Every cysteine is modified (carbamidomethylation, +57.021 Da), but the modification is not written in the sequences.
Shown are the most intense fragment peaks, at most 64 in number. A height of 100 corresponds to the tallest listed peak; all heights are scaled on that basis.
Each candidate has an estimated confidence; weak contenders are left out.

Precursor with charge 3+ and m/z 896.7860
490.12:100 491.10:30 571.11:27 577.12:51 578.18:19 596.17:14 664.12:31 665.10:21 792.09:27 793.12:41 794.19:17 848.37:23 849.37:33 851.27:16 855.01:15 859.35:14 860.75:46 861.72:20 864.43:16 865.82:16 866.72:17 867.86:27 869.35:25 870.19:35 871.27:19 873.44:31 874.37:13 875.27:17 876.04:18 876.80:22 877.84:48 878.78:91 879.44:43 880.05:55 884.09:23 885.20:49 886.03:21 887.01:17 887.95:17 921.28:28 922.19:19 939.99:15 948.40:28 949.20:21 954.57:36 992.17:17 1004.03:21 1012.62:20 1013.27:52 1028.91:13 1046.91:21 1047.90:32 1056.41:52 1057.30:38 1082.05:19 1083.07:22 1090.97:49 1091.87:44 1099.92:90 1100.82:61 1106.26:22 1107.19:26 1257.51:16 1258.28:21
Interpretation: LVQVRPVSEVTMDQNAQESSPFAR
Probability correct: 99%
Other candidates: none close
Intensity explained: 39% | Bonds covered: 10 of 23 | Precursor neutral mass: 2687.336 Da | Residues the ladder does not order: L1-R5, P6-S8, E9-Q14, P21-A23
Fragment annotation: 490.12 y4; 491.10 y4 iso1; 577.12 y5; 596.17 b5; 664.12 y6; 792.09 b14++; 793.12 y7; 794.19 y7 iso1; 849.37 b15++; 875.27 b16-H2O++; 879.44 b8; 921.28 y8; 922.19 y8 iso1; 948.40 b17++; 1004.03 b18-H2O++; 1013.27 b18++; 1046.91 y19++; 1056.41 b19++; 1099.92 b20++; 1106.26 y10; 1257.51 b23++

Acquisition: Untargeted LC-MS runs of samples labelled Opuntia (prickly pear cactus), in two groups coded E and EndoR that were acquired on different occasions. Protease used: trypsin. The fragmentation method was CID. Fragment masses are of low resolution, good to about 0.5 m/z.